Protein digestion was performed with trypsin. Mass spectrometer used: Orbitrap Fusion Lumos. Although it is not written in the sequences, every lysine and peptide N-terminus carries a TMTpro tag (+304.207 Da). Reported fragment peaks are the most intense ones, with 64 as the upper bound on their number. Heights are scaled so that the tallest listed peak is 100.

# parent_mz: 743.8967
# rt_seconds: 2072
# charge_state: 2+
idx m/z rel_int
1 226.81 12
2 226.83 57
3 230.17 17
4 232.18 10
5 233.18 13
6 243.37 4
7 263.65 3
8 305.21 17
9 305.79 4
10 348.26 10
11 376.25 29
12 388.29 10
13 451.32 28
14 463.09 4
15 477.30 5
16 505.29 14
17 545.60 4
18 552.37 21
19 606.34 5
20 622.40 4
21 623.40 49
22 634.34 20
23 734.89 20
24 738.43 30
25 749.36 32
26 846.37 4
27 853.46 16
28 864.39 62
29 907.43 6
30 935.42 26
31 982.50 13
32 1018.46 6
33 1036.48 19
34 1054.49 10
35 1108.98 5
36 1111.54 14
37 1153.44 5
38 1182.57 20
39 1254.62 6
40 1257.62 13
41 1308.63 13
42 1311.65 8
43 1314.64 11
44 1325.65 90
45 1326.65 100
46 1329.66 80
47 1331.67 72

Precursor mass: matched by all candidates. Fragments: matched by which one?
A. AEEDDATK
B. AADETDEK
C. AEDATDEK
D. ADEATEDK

Best fit: A

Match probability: 0.99
Labelled peaks: 451.32 y1, 552.37 y2, 623.40 y3, 738.43 y4, 853.46 y5, 982.50 y6, 1111.54 y7, 376.25 b1, 505.29 b2, 634.34 b3, 749.36 b4, 864.39 b5, 935.42 b6, 1036.48 b7, 1018.46 b7-H2O, 348.26 a1, 477.30 a2, 606.34 a3, 907.43 a6, 734.89 p-H2O^2+, 305.21 whole tag